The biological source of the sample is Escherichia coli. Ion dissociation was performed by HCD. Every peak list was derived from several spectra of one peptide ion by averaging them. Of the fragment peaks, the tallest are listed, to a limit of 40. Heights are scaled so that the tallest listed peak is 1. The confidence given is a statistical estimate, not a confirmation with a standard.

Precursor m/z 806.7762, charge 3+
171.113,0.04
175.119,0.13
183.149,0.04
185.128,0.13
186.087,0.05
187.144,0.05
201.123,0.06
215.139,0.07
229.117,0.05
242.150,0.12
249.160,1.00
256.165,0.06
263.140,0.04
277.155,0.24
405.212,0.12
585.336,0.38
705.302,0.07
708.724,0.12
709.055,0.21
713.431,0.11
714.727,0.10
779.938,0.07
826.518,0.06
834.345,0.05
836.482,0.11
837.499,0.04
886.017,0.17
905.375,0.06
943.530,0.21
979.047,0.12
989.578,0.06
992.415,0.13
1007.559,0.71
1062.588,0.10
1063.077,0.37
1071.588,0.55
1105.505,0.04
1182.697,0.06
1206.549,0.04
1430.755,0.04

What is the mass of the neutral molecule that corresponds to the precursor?
2417.307 Da, obtained as 3 × (m/z − 1.00728).

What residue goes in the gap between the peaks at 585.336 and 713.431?
The distance between the peaks is 128.095, which fits the residue mass of lysine (K), 128.095.

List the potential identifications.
{"YIQGADVINRLGEYLKPLAER": "99%"}

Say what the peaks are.
249.160 = a2; 1007.559 = y18^2; 1071.588 = y19^2; 585.336 = y5; 1063.077 = y19-NH3^2; 277.155 = b2; 943.530 = y16^2; 886.017 = y15^2; 175.119 = y1; 185.128 = internal LA; 242.150 = internal IQ; 405.212 = b3; 979.047 = y17^2; 713.431 = y6; 836.482 = y14^2; 1062.588 = y19-H2O^2; 714.727 = y19^3; 779.938 = y13^2; 989.578 = y8; 826.518 = y7; 186.087 = internal QG; 171.113 = internal LG